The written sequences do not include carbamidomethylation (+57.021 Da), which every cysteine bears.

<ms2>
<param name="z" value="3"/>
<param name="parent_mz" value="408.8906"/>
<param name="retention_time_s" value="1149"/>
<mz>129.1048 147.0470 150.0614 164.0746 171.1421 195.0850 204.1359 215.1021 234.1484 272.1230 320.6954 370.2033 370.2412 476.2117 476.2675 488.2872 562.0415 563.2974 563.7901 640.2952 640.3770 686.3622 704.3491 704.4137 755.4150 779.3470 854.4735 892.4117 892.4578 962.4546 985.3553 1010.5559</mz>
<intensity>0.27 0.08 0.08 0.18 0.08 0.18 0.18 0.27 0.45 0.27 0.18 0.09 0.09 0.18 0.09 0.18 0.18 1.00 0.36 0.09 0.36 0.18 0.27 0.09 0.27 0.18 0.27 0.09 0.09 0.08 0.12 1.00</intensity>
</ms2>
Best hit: VDGVVDHGVISK
Est. probability: 99%
Next best: n/a
PTMs: none | Molecular formula: C53H89N15O18 | Share of listed intensity explained: 58% | Protein: ribose-5-phosphate isomerase (LOC101515148, A0A1S2XAW0) | Residues: 257-268 | Taxon: Cicer arietinum | Neutral mass: 1223.650 Da
Matched peaks: 563.2974 is y11++ | 1010.5559 is y10+ | 234.1484 is y2+ | 640.3770 is y6+ | 215.1021 is b2+ | 272.1230 is b3+ | 704.3491 is b7-H2O+ | 755.4150 is y7+ | 854.4735 is y8+ | 320.6954 is y6++

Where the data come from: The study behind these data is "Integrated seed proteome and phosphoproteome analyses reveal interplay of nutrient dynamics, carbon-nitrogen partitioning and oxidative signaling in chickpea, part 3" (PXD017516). Material from Cicer arietinum was analysed. enzyme=trypsin. Recorded on TripleTOF 6600.